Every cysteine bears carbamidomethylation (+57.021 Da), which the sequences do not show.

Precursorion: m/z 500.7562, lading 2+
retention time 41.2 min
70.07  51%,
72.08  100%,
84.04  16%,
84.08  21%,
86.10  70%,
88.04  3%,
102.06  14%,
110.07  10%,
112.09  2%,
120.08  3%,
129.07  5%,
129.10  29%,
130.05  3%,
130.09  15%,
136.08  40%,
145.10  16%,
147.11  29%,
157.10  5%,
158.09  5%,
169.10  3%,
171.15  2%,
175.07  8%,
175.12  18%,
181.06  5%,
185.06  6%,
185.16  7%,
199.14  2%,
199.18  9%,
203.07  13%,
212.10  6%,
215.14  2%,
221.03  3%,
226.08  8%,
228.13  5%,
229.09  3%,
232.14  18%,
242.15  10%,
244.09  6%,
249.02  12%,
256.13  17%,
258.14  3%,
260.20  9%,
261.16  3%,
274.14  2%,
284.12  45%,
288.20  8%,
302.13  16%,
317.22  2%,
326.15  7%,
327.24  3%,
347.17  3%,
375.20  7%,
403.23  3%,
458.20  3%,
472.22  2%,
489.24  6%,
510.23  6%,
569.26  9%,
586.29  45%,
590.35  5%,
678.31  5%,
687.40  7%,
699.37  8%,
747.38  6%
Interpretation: DSVIPNNNK
Estimated confidence: near certain
Chemical formula: C41H69N13O16
Calculated monoisotopic mass: 999.4985 Da
Error: -0.7 ppm
Backbone bonds with an ion: 7 of 8
Protein match: glycerophosphodiester phosphodiesterase (LOC100792750, I1M6K6)
Residues: 581-589
Neutral mass: 999.498 Da
Order taken from the database: D1-S2
Annotated peaks: 70.07 Imm-P | 72.08 Imm-V | 84.08 Imm-K-17 | 86.10 Imm-L/I | 88.04 a1 | 129.10 y1-18 | 130.09 y1-17 | 147.11 y1 | 175.07 a2 | 185.06 b2-18 | 203.07 b2 | 212.10 int PN | 229.09 int NN | 261.16 y2 | 274.14 a3 | 284.12 b3-18 | 302.13 b3 | 326.15 int PNN | 375.20 y3 | 472.22 y4-17 | 489.24 y4 | 569.26 y5-17 | 586.29 y5 | 699.37 y6

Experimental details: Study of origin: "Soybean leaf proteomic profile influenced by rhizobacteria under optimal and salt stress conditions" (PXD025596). Material from Glycine max was analysed. Experimental condition: material: leaf; setting: growth chamber, vermiculite; time: 28 days after planting. The protease here was trypsin. Spectra were acquired on Q Exactive HF.